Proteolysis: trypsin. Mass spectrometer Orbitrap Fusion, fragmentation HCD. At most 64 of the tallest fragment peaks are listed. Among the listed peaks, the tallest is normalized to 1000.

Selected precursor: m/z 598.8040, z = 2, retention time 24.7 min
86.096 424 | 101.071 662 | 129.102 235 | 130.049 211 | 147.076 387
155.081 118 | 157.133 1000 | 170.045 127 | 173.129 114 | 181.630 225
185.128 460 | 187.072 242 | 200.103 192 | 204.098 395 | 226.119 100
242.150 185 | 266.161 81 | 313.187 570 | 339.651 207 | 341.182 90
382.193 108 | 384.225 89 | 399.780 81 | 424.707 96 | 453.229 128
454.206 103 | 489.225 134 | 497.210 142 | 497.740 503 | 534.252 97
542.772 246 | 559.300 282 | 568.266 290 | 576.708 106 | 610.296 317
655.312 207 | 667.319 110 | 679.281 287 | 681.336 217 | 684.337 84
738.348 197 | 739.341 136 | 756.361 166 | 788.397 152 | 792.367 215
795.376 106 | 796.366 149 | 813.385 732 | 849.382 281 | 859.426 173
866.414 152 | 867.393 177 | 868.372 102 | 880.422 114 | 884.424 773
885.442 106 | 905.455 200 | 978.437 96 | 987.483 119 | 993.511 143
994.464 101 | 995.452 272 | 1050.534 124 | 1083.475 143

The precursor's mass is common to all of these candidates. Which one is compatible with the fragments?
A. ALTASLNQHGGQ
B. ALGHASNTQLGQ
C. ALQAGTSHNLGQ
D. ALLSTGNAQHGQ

Answer: C, ALQAGTSHNLGQ.

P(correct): 99%
Explained peaks: 86.096: Imm-L/I, 101.071: Imm-Q, 130.049: y1-17, 147.076: y1, 157.133: a2, 185.128: b2, 187.072: y2-17, 200.103: internal QA, 204.098: y2, 242.150: internal LQ, 313.187: b3, 384.225: b4, 497.740: y10-18^2, 655.312: y6, 738.348: y7-18, 739.341: y7-17, 756.361: y7, 795.376: y8-18, 796.366: y8-17, 813.385: y8, 866.414: y9-18, 867.393: y9-17, 880.422: b9, 884.424: y9, 993.511: b10, 994.464: y10-18, 995.452: y10-17, 1050.534: b11